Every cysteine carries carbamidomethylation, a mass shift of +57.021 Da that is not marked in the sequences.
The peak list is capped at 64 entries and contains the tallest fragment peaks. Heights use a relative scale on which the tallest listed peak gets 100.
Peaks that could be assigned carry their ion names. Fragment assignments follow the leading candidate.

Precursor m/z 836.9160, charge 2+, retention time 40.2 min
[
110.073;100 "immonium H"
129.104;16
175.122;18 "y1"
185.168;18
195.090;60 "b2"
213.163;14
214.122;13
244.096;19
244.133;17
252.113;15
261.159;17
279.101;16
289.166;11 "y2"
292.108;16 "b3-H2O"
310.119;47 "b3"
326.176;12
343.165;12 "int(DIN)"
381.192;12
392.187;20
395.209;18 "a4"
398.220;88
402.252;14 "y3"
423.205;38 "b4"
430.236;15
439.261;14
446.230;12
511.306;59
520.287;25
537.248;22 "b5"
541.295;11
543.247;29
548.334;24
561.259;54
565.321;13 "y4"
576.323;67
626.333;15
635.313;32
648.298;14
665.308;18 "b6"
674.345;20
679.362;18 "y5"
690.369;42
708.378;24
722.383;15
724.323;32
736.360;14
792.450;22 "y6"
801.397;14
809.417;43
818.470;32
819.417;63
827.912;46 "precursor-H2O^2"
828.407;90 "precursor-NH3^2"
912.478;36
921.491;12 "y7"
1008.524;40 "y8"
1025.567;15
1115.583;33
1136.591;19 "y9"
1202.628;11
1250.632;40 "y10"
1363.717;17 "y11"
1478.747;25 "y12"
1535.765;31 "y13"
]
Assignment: HGDINQSELNYLNR
Posterior probability: 99%
Competing matches: none
Modifications: none | Formula: C70H109N23O25 | Monoisotopic mass: 1671.7965 Da | Mass error: +12.5 ppm | Bonds covered: 13 of 13 | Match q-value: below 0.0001 | Neutral mass: 1671.817 Da | Residues whose order the peaks leave open: none

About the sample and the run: Recorded for this sample: material: bacterial cells; medium: meat simulation medium; time: exponential growth phase. Proteolysis was carried out with trypsin. Fragmentation by HCD; spectra measured on Q Exactive HF-X.